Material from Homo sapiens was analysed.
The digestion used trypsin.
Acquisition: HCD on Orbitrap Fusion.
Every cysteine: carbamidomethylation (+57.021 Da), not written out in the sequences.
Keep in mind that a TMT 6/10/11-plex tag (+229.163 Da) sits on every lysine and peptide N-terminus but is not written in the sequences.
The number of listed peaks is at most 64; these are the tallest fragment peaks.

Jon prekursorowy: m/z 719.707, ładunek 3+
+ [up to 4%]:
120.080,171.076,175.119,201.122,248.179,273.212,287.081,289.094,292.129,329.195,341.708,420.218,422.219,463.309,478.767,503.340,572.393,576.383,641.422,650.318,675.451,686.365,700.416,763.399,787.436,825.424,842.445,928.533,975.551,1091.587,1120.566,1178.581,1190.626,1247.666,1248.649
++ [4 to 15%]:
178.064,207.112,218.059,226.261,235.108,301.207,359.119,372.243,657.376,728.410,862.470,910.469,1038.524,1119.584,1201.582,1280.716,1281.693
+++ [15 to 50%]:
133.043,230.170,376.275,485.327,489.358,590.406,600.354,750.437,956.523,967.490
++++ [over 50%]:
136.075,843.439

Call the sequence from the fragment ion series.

Given a precursor m/z of 719.707 and a charge of 3+, the neutral mass equals 2156.099 Da.

y series (read from the C-terminus; start 19.018, water plus a proton):
y1 376.275: +357.257 = K(+229.16)
y2 489.358: +113.083 = L/I
y3 590.406: +101.048 = T
y4 750.437: +160.031 = C(+57.02)
y5 910.469: +160.032 = C(+57.02)
y6 967.490: +57.021 = G
y7 1038.524: +71.034 = A
y8 1201.582: +163.058 = Y
Interval from the last y ion to the full peptide (MH+): 955.52 = a gap that this step does not resolve

b series read N-terminus first; origin at a proton (1.007):
b1 301.207: +300.200 = A with the terminal +229.16
b2 372.243: +71.036 = A
b3 485.327: +113.084 = L/I
b4 600.354: +115.027 = a gap consistent with D
b5 657.376: +57.022 = G
b6 728.410: +71.034 = A
b7 843.439: +115.029 = D
b8 956.523: +113.084 = L/I
b9 1119.584: +163.061 = Y
b10 1190.626: +71.042 = A

These steps get as far as AAL[115.027]GADLYAGCCTLK, leaving the gaps open. Mass does not tell L from I, so L stands for either.

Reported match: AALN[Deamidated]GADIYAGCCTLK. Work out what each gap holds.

Gap 115.027 -> N[Deamidated] (115.027)
Its calculated mass is 2156.101 Da, and the precursor gives 2156.099.

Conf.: 0.99
Fragment annotation:
133.043	Imm-C(cam)
136.075	Imm-Y
207.112	internal-YA-CO
218.059	internal-GC
230.170	whole tag
235.108	internal-YA
273.212	a1
289.094	internal-AGC
292.129	internal-YAG
301.207	b1
359.119	internal-N[Deamidated]GAD
372.243	b2
376.275	y1
485.327	b3
489.358	y2
572.393	y3-H2O
590.406	y3
600.354	b4
657.376	b5
700.416	a6
728.410	b6
750.437	y4
825.424	b7-H2O
843.439	b7
910.469	y5
928.533	a8
956.523	b8
967.490	y6
1038.524	y7
1091.587	a9
1119.584	b9
1190.626	b10
1201.582	y8